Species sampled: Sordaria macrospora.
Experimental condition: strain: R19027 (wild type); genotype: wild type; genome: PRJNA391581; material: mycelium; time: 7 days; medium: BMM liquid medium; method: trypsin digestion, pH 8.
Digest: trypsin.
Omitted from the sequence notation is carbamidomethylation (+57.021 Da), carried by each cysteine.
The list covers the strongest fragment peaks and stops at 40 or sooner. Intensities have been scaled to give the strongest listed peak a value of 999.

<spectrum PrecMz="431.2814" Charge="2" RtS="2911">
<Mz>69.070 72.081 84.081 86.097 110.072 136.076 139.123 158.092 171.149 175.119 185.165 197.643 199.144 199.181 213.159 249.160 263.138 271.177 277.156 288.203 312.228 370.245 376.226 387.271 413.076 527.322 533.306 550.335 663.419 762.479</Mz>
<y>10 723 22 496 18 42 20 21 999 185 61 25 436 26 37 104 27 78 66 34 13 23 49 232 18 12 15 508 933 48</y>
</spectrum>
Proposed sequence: VVIYVLR, probability 99%
Precursor mass error: -0.1 ppm
Organism: Sordaria macrospora
Observed mass: 860.548 Da
Fragment ions: 72.08 (V immonium), 86.10 (L/I immonium), 136.08 (Y immonium), 158.09 (y1-17), 171.15 (a2), 175.12 (y1), 185.17 (VI-28 internal), 199.14 (b2), 213.16 (VI internal), 249.16 (IY-28 internal), 263.14 (YV internal), 271.18 (y2-17), 277.16 (IY internal), 288.20 (y2), 312.23 (b3), 370.25 (y3-17), 376.23 (VIY internal), 387.27 (y3), 533.31 (y4-17), 550.34 (y4), 663.42 (y5)